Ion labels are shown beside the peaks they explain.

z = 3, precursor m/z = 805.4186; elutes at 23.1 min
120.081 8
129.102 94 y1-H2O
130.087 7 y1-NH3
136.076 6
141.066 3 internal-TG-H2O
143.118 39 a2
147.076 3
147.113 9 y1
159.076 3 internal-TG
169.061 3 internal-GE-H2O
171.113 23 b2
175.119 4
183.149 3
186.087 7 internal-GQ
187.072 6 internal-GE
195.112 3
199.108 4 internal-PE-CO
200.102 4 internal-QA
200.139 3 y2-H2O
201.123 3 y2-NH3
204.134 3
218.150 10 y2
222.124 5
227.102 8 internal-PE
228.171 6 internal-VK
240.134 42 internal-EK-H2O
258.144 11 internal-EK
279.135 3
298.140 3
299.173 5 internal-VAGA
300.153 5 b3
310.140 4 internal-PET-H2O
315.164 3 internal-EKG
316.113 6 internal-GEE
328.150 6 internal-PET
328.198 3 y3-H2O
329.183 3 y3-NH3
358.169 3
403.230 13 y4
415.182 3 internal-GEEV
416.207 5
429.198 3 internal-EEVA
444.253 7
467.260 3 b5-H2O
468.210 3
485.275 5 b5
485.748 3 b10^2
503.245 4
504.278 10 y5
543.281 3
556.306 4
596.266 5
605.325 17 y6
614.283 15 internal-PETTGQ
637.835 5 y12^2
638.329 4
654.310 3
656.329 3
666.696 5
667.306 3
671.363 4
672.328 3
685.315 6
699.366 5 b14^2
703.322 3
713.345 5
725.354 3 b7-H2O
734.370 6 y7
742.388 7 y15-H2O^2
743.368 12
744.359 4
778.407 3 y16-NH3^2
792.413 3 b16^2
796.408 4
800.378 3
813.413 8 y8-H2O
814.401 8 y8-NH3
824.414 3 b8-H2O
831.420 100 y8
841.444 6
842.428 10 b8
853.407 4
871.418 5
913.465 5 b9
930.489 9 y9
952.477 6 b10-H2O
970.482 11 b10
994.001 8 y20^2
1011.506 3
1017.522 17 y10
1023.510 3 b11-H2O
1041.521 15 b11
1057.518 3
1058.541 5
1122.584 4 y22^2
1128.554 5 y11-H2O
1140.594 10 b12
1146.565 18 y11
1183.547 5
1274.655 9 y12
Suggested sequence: GIEKGEEVAGAVKESVPETTGQAK
Assignment confidence: firm, 99%
PTMs: none
Formula: C102H172N28O39
Calculated mass: 2413.2336 Da
Precursor mass error: +0.1 ppm
Bond coverage: 19 of 23
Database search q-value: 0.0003
Stretches of unproven order: G1-I2, E6-V8, G21-Q22

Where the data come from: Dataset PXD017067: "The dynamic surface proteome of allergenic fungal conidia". The sample: organism: Alternaria alternata; material: resting conidia. Digest: trypsin. The spectra were recorded on Q Exactive.